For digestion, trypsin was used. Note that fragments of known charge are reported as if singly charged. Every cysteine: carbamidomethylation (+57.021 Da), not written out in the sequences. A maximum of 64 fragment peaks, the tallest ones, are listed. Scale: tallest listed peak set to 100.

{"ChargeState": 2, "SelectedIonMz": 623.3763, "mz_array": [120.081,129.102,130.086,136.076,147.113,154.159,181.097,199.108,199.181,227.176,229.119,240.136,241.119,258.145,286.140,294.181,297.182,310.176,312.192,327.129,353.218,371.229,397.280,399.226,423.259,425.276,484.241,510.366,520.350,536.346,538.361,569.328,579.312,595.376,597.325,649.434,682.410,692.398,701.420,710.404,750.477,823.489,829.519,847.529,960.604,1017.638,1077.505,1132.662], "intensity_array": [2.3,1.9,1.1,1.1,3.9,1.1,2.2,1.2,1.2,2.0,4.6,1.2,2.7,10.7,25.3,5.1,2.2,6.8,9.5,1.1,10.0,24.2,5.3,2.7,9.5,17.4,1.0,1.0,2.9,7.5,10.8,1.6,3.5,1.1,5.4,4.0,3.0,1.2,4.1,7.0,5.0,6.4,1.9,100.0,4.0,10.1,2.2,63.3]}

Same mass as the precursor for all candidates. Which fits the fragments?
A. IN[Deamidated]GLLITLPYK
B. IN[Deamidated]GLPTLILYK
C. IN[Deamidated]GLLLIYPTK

Option B, IN[Deamidated]GLPTLILYK.

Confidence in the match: 0.99
Annotation: 129.102 (y_1-H2O) | 130.086 (y_1-NH3) | 136.076 (imm. Y) | 147.113 (y_1) | 181.097 (internal-PT-H2O) | 199.108 (internal-PT) | 199.181 (internal-LI-CO) | 227.176 (internal-LI) | 229.119 (b_2) | 258.145 (a_3) | 286.140 (b_3) | 294.181 (internal-LPT-H2O) | 310.176 (y_2) | 312.192 (internal-LPT) | 371.229 (a_4) | 399.226 (b_4) | 423.259 (y_3) | 425.276 (internal-LPTL) | 536.346 (y_4) | 538.361 (internal-PTLIL) | 569.328 (a_6) | 579.312 (b_6-H2O) | 597.325 (b_6) | 649.434 (y_5) | 682.410 (a_7) | 692.398 (b_7-H2O) | 701.420 (internal-PTLILY) | 710.404 (b_7) | 750.477 (y_6) | 823.489 (b_8) | 829.519 (y_7-H2O) | 847.529 (y_7) | 960.604 (y_8) | 1017.638 (y_9) | 1132.662 (y_10)